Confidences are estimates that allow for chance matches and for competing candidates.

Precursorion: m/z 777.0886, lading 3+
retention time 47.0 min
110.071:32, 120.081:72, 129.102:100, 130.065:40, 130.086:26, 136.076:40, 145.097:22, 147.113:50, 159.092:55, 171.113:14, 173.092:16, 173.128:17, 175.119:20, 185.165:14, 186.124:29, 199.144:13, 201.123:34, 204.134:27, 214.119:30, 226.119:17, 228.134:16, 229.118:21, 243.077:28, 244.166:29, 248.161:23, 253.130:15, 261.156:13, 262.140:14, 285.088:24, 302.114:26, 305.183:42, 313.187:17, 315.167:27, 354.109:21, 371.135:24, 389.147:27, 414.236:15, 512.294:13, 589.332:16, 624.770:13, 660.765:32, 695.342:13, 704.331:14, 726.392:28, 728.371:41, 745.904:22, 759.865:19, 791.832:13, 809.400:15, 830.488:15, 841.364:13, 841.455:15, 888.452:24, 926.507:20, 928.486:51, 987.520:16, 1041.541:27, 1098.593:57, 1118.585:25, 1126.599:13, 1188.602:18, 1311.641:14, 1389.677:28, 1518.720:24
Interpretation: KTASAILDFNGIGLSLSEISHR 90%
Modifications: none
Formula: C102H169N29O33
Theoretical neutral mass: 2328.2438 Da
Mass error: +0.1 ppm
Explained intensity: 21%
Backbone bonds with an ion: 7 of 21
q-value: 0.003
Precursor neutral mass: 2328.244 Da
Residues whose order the peaks leave open: K1-G11, G13-L14, S17-E18, I19-H21
Assigned peaks: {"immonium H": 110.071, "immonium F": 120.081, "y1": 175.119, "internal GIG": 228.134, "y4": 512.294, "y6": 728.371, "y7": 841.455, "y8": 928.486, "y10": 1098.593, "b11": 1118.585}

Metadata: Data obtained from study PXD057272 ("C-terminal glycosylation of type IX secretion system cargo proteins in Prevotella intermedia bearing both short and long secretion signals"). Sample from Prevotella intermedia ATCC 25611 = DSM 20706. Sample conditions: strain: ATCC 25611; medium: brain-heart infusion and tryptic soy broth with hemin, vitamin K and cysteine; time: 24 h growth. The sample was digested using trypsin. Acquisition was done on Orbitrap Fusion Lumos.